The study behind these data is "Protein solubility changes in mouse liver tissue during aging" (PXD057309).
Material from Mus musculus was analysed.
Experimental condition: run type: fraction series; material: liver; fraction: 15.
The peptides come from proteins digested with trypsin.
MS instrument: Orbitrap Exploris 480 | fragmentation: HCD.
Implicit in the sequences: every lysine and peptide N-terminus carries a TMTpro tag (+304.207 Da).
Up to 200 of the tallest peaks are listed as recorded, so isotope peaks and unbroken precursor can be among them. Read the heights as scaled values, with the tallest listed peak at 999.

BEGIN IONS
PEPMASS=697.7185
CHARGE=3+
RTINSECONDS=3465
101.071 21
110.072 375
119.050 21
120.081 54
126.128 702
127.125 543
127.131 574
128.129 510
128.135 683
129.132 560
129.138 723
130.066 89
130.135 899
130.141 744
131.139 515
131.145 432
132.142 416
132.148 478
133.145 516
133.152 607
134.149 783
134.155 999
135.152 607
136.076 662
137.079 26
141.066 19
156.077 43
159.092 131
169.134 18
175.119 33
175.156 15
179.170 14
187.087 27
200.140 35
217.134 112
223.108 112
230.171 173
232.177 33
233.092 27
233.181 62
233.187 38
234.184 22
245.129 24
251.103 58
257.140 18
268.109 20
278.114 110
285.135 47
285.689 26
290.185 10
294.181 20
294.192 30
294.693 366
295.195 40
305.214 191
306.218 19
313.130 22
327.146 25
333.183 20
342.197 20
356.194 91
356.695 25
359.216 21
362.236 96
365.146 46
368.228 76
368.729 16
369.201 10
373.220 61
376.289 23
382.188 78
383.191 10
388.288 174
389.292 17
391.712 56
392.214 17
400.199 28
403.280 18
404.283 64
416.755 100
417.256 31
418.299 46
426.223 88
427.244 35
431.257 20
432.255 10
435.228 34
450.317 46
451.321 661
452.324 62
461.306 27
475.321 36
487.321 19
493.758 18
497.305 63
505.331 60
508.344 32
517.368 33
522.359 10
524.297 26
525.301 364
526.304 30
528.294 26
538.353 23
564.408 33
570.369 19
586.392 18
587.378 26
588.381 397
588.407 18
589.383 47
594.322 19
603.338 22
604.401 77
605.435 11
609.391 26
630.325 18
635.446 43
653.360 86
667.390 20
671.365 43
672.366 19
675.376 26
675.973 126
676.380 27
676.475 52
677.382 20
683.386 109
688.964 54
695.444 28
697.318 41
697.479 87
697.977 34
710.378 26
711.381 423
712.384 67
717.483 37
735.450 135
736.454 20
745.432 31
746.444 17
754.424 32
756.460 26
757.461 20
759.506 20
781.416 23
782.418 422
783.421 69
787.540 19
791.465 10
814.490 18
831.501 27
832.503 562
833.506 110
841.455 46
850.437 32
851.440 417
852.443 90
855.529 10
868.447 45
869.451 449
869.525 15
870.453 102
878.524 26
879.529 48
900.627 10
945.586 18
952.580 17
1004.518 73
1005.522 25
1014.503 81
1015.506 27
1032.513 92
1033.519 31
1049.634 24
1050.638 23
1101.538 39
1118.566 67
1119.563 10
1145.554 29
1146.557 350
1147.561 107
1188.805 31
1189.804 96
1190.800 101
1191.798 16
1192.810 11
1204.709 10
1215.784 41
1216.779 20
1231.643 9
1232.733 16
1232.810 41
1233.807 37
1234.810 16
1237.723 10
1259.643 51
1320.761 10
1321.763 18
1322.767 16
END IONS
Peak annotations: imm(H) = 110.07, imm(F) = 120.08, tag reporter = 126.13, tag reporter = 127.13, tag reporter = 127.13, tag reporter = 128.13, tag reporter = 128.14, tag reporter = 129.13, tag reporter = 129.14, tag reporter = 130.14, tag reporter = 130.14, tag reporter = 131.14, tag reporter = 131.15, tag reporter = 132.14, tag reporter = 132.15, tag reporter = 133.15, tag reporter = 133.15, tag reporter = 134.15, tag reporter = 134.16, tag reporter = 135.15, imm(Y) = 136.08, imm(Y) 13C = 137.08, imm(W) = 159.09, internal-PF-CO = 217.13, internal-SY-CO = 223.11, internal-SY-H2O = 233.09, internal-PF = 245.13, internal-SY = 251.10, internal-FH-CO = 257.14, internal-YN = 278.11, internal-FH = 285.14, y2++ = 294.69, y2++ 13C = 295.20, whole tag = 305.21, whole tag 13C = 306.22, b1+ = 362.24, internal-SYN = 365.15, y3++ = 368.23, y3++ 13C = 368.73, internal-PFH = 382.19, internal-PFH 13C = 383.19, y4++ = 416.76, y4++ 13C = 417.26, y1+ = 451.32, y1+ 13C = 452.32, a2+ = 497.31, b2+ = 525.30, b2+ 13C = 526.30, y2-H2O+ = 570.37, y2+ = 588.38, y2+ 13C = 589.38, y7-NH3++ = 603.34, a3+ = 683.39, b3+ = 711.38, b3+ 13C = 712.38, y3+ = 735.45, y3+ 13C = 736.45, a4+ = 754.42, b4+ = 782.42, b4+ 13C = 783.42, y4-H2O+ = 814.49, y4+ = 832.50, y4+ 13C = 833.51, a5+ = 841.46, b5-H2O+ = 851.44, b5-H2O+ 13C = 852.44, b5+ = 869.45, b5+ 13C = 870.45, y5+ = 945.59, a6+ = 1004.52, a6+ 13C = 1005.52, b6-H2O+ = 1014.50, b6-H2O+ 13C = 1015.51, b6+ = 1032.51, b6+ 13C = 1033.52, a7+ = 1118.57, a7+ 13C = 1119.56, b7+ = 1146.56, b7+ 13C = 1147.56, a8+ = 1231.64, b8+ = 1259.64
Likeliest peptide: GYWASYNIPFHK (confident, 99%)
Modifications: only the fixed ones | Formula: C89[13C]14H145N19[15N]4O23 | Error: +4.9 ppm | Explained intensity: 83% | Bonds covered: 11 of 11 | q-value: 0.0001 | Protein match: Phospholipase B-like 1 (Plbd1, Q8VCI0) | Position in protein: 397-408 | Measured neutral mass: 2090.134 Da | Order not fixed by the main ion series: none